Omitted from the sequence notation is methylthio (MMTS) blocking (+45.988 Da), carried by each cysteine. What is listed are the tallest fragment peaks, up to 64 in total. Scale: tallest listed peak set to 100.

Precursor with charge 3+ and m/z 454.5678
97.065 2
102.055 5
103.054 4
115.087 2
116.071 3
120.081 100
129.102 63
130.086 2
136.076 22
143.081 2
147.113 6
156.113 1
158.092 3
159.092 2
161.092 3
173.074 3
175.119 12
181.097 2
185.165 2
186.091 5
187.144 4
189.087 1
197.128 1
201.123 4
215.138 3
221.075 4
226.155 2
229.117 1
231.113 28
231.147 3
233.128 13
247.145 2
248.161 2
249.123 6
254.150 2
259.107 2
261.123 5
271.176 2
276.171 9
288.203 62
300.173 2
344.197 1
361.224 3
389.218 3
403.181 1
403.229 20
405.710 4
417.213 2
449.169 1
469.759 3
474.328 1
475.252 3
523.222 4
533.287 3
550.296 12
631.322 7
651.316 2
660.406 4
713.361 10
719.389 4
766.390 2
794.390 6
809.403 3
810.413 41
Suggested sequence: EFFKPYFDLR
Probability correct: 99%
Alternative assignments: none close
Formula: C68H92N14O16
Intensity explained: 66%
Backbone bonds with an ion: 7 of 9
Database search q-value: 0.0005
From protein: mRNA-capping enzyme subunit alpha (CEG1, Q01159)
Position in protein: 176-185
Taxon: Saccharomyces cerevisiae
Residues the ladder does not order: E1-F3
Fragment ions: 175.119: y1; 288.203: y2; 403.229: y3; 550.296: y4; 713.361: y5; 810.413: y6; 405.710: y6++; 469.759: y7++; 158.092: y1-NH3; 271.176: y2-NH3; 259.107: b2-H2O; 631.322: b5-H2O; 794.390: b6-H2O; 102.055: a1; 249.123: a2; 201.123: int. DL-CO; 226.155: int. KP; 229.117: int. DL; 233.128: int. PY-CO; 261.123: int. PY; 276.171: int. FK; 389.218: int. KPY; 120.081: immonium F; 136.076: immonium Y

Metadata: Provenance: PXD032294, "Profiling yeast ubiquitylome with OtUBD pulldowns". This one is from Saccharomyces cerevisiae. Experimental condition: material: whole cell lysate, affinity pulldown eluate; medium: YPD; time: mid-exponential phase. The sample was digested using trypsin. Spectra from Q Exactive.